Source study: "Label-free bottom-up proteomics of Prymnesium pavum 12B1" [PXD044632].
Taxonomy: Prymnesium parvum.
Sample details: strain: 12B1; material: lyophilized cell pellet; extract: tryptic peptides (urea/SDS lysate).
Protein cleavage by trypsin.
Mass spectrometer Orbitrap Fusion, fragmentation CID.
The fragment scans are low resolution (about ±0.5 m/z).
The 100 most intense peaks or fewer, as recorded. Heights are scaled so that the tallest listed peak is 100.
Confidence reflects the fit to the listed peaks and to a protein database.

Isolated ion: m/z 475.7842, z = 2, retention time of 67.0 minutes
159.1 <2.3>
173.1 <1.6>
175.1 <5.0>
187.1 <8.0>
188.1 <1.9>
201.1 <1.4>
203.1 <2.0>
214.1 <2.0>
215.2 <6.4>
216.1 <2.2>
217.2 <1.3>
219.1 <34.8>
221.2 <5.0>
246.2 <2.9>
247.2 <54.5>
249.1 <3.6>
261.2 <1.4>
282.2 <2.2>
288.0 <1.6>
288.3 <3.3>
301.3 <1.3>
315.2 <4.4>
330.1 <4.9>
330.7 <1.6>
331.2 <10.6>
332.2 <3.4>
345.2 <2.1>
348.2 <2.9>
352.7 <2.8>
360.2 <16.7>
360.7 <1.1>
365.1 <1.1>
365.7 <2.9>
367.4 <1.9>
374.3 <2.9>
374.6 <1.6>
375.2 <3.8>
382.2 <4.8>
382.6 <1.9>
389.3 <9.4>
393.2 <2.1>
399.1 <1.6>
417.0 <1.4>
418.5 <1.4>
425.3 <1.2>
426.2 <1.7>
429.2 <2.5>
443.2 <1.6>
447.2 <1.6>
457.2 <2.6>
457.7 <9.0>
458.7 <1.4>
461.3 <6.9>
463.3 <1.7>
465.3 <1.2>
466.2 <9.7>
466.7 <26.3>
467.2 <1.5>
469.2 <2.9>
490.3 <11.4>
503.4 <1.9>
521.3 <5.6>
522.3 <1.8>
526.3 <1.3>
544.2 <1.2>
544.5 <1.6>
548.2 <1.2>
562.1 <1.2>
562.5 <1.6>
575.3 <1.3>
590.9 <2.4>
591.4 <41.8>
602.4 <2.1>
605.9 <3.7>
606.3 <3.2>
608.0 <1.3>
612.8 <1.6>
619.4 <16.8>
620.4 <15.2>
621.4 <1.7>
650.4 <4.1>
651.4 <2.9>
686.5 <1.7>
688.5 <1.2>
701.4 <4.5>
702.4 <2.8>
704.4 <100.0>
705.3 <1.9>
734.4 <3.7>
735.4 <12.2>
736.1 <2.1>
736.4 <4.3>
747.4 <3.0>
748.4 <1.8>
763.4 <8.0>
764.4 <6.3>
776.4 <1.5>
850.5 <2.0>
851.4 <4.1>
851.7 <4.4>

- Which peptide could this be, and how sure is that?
  VFITTTLR
Chance of being right: 0.99

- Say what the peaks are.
  175.1 is y1, 219.1 is a2, 247.2 is b2, 288.3 is y2, 352.7 is y6++, 360.2 is b3, 389.3 is y3, 461.3 is b4, 466.7 is parent-H2O++, 490.3 is y4, 591.4 is y5, 704.4 is y6, 705.3 is y6 13C

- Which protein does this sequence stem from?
  Anoctamin transmembrane domain-containing protein (AB1Y20_020382, A0AB34JXU6), residues 399 to 406.